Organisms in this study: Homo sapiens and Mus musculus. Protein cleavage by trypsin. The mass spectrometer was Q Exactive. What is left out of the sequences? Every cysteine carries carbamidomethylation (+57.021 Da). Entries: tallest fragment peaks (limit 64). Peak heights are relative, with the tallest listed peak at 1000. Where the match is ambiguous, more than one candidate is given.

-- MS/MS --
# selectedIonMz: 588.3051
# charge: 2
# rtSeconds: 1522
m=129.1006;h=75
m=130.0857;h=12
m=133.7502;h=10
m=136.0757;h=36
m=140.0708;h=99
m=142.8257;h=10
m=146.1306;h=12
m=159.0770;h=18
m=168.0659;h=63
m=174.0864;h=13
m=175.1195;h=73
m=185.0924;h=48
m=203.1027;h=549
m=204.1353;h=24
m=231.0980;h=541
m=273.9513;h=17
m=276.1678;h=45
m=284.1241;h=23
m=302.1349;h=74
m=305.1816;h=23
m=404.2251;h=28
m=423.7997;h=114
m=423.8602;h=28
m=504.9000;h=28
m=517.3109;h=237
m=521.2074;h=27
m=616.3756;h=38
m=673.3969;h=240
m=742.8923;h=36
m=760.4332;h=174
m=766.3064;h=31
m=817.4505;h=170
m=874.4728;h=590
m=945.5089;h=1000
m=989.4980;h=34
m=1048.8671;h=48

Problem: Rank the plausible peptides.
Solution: TEAGGSGVLQTR (0.99)

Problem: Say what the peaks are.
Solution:
m/z 945.51: y10
m/z 874.47: y9
m/z 203.10: a2
m/z 231.10: b2
m/z 673.40: y6
m/z 517.31: y4
m/z 760.43: y7
m/z 817.45: y8
m/z 302.13: b3
m/z 175.12: y1
m/z 276.17: y2
m/z 616.38: y5
m/z 404.23: y3
m/z 284.12: b3-H2O

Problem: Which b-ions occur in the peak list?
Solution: b2 and b3.

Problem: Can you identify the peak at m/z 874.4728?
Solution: The ion y9 accounts for m/z 874.4728: the last 9 residues (GGSGVLQTR), charge 1+.